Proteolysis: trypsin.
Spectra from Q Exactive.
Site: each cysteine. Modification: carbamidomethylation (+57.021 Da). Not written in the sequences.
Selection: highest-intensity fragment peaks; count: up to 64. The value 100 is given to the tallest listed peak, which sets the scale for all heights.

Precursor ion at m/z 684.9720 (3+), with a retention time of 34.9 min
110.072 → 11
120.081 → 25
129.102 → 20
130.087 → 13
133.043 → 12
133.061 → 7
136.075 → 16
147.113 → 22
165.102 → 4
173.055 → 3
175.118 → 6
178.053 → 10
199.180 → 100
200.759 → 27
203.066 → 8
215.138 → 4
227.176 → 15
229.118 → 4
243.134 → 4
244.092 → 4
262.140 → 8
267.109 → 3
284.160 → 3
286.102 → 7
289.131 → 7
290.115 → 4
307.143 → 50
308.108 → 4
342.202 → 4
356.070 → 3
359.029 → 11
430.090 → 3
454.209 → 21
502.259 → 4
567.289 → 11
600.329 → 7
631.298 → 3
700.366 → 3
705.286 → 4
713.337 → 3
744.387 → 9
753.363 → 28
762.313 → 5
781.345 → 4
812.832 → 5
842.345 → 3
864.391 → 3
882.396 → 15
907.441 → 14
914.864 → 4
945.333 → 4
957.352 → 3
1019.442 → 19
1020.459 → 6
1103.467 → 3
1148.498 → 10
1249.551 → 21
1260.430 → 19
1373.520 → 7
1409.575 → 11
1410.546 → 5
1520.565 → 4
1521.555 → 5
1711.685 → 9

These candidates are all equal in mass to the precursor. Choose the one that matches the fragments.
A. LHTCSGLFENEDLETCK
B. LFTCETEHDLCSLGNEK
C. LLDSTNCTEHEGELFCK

C, that is, LLDSTNCTEHEGELFCK. Matching the b and y ions to the spectrum gives 2 for A, 1 for B and 16 for C.

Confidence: high
Interpreted peaks: {"y1": 147.113, "y2": 307.143, "y3": 454.209, "y4": 567.289, "y6": 753.363, "y7": 882.396, "y8": 1019.442, "y9": 1148.498, "y10": 1249.551, "y11": 1409.575, "y11²⁺": 705.286, "y12²⁺": 762.313, "y13²⁺": 812.832, "y14": 1711.685, "b2": 227.176, "b3": 342.202, "y1-H2O": 129.102, "y1-NH3": 130.087, "y2-H2O": 289.131, "y2-NH3": 290.115, "y7-H2O": 864.391, "a2": 199.180, "int(DS)": 203.066, "int(EL-CO)": 215.138, "int(LD)": 229.118, "int(EL)": 243.134, "int(EH)": 267.109, "int(FC)": 308.108, "immonium H": 110.072, "immonium F": 120.081, "immonium C(cam)": 133.043}